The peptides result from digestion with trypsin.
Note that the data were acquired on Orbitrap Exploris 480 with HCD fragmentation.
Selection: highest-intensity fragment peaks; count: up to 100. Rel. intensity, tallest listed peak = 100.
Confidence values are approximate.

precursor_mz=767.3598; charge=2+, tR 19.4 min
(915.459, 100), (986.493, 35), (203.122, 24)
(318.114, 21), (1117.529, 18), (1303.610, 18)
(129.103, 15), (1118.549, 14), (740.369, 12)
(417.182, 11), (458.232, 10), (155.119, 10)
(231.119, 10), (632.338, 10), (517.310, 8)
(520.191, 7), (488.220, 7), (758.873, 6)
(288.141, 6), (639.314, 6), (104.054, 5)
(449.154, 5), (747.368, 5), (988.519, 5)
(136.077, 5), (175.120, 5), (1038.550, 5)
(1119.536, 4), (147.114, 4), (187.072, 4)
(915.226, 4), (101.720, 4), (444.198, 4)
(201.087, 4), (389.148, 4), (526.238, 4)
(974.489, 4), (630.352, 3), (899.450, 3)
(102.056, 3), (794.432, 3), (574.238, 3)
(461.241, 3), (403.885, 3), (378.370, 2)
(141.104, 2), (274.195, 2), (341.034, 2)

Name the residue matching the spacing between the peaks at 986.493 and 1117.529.
Here the gap is 131.036, a match for methionine (M) with its residue mass of 131.040.

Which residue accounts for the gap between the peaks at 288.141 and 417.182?
Peak-to-peak difference 129.041; matches glutamate (E), residue mass 129.043.

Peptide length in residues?
It has 15 residues.

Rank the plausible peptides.
VMGEMAPADDATAVR
Reliability: 99%

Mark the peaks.
102.056 (imm E), 104.054 (imm M), 175.120 (y1+), 187.072 (int(GE)), 203.122 (a2+), 231.119 (b2+), 288.141 (b3+), 318.114 (int(MGE)), 389.148 (int(GEMA)), 417.182 (b4+), 449.154 (int(MGEM)), 458.232 (y9++), 517.310 (y5+), 632.338 (y6+), 747.368 (y7+), 915.459 (y9+), 986.493 (y10+), 1117.529 (y11+), 1303.610 (y13+)